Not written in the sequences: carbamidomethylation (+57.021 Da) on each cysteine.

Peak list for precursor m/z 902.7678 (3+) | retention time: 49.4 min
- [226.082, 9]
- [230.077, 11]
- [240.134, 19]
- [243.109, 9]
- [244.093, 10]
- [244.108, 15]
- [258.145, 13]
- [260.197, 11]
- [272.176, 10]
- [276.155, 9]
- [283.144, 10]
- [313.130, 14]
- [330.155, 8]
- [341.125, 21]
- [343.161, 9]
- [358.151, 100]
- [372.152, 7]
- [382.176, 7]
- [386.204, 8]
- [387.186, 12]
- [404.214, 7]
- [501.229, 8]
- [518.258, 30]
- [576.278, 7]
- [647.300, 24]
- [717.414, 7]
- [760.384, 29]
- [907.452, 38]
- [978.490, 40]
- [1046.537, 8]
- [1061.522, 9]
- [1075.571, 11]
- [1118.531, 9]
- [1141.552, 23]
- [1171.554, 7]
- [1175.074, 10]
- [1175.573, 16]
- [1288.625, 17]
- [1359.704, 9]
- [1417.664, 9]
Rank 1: NGWIDNFKADKEFYAFLENQEK (confidence 99%)
Mods: none
Precursor error: +2.0 ppm
Backbone bonds with an ion: 12 of 21
Neutral mass: 2705.282 Da
Fragment assignments: 276.155 (y2); 404.214 (y3); 518.258 (y4); 647.300 (y5); 760.384 (y6); 907.452 (y7); 978.490 (y8); 1141.552 (y9); 1288.625 (y10); 1417.664 (y11); 1118.531 (y18²⁺); 1175.074 (y19²⁺); 358.151 (b3); 258.145 (y2-H2O); 386.204 (y3-H2O); 387.186 (y3-NH3); 501.229 (y4-NH3); 341.125 (b3-NH3); 330.155 (a3); 226.082 (internal-EN-H2O); 230.077 (internal-DN); 243.109 (internal-NQ); 244.093 (internal-EN); 244.108 (internal-GW); 343.161 (internal-IDN); 372.152 (internal-ENQ); 382.176 (internal-FYA); 1175.573 (y19²⁺ isotope)

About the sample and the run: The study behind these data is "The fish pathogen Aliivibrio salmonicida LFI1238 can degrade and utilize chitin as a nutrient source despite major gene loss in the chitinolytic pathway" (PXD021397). The sample under study is from Aliivibrio salmonicida LFI1238. Sample conditions: strain: LFI1238; medium: minimal medium with 1% beta-chitin as sole carbon source; time: mid-exponential phase. The enzyme used for digestion was trypsin. Fragmentation: HCD; instrument: Q Exactive.